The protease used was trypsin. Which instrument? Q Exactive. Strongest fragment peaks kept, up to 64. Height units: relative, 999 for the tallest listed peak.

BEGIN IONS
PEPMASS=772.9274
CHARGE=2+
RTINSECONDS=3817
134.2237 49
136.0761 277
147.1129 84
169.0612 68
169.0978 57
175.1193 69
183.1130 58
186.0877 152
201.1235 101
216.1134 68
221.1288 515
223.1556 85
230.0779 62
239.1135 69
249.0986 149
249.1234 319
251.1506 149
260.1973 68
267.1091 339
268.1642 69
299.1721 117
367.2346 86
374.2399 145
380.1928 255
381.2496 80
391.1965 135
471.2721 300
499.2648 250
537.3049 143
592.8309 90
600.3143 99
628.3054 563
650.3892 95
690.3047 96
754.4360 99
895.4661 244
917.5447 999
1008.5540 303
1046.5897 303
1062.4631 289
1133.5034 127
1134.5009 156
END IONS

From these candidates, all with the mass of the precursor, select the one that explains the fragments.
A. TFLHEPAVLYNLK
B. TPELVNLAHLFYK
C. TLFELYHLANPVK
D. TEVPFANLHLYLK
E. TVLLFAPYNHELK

A, i.e. TFLHEPAVLYNLK. Matched b and y ions per candidate: 12 for A, 1 for B, 2 for C, 2 for D and 3 for E.

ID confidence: 99%
Ions assigned: 136.08 (immonium Y); 147.11 (y1); 169.10 (internal-PA); 221.13 (a2); 223.16 (internal-LH-CO); 239.11 (internal-HE-CO); 249.10 (internal-HE-H2O); 249.12 (b2); 251.15 (internal-LH); 260.20 (y2); 267.11 (internal-HE); 268.16 (internal-PAV); 374.24 (y3); 380.19 (internal-LHE); 381.25 (internal-PAVL); 391.20 (internal-LYN); 471.27 (a4); 499.26 (b4); 537.30 (y4); 600.31 (a5); 628.31 (b5); 650.39 (y5); 895.47 (b8); 917.54 (y8); 1008.55 (b9); 1046.59 (y9)